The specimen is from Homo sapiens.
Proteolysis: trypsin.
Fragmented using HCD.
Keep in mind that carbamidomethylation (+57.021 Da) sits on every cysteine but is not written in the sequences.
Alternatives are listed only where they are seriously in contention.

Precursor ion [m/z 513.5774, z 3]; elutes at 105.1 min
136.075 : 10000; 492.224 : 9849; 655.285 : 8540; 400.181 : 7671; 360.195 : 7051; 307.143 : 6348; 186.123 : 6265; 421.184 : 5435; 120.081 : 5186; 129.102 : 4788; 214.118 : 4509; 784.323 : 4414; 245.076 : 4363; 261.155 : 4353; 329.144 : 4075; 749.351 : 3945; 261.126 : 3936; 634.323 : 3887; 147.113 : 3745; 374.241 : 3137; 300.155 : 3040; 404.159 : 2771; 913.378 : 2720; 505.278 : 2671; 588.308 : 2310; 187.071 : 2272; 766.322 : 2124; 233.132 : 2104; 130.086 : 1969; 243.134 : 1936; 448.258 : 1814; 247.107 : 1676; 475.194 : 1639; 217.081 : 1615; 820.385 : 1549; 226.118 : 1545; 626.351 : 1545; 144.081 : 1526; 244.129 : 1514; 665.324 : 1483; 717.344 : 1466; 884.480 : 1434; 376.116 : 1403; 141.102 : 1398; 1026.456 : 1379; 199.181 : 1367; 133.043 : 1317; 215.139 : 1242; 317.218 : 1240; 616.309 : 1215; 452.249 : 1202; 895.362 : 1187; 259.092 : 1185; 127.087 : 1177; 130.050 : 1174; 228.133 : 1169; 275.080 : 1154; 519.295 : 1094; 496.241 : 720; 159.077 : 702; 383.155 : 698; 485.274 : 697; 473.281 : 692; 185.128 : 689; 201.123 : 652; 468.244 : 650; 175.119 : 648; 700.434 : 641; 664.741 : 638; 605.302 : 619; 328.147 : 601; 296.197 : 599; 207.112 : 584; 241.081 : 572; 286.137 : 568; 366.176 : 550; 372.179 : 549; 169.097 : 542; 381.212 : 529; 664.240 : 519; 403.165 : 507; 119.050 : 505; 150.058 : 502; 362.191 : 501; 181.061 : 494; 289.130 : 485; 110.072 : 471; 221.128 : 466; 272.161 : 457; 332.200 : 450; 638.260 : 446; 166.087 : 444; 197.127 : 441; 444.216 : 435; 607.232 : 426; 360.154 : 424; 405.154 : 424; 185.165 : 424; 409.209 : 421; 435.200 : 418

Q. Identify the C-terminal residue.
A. Lysine [K].

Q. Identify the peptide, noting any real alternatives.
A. NVDAILEEYANCK
Certainty: 99%

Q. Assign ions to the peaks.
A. {"147.113": "y1", "307.143": "y2", "421.184": "y3", "492.224": "y4", "655.285": "y5", "328.147": "y5++", "784.323": "y6", "913.378": "y7", "1026.456": "y8", "214.118": "b2", "329.144": "b3", "400.181": "b4", "626.351": "b6", "129.102": "y1-H2O", "130.086": "y1-NH3", "289.130": "y2-H2O", "404.159": "y3-NH3", "475.194": "y4-NH3", "638.260": "y5-NH3", "766.322": "y6-H2O", "895.362": "y7-H2O", "383.155": "b4-NH3", "496.241": "b5-NH3", "186.123": "a2", "159.077": "internal-DA-CO", "185.128": "internal-AI", "187.071": "internal-DA", "215.139": "internal-LE-CO", "241.081": "internal-EE-H2O", "243.134": "internal-LE", "259.092": "internal-EE", "275.080": "internal-NC", "286.137": "internal-VDA", "300.155": "internal-DAI", "372.179": "internal-LEE", "133.043": "C(cam) immonium", "136.075": "Y immonium"}

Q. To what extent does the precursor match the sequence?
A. Against the calculated m/z of 513.5767, the error is +1.4 ppm.

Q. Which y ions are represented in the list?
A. y1, y2, y3, y4, y5, y6, y7 and y8.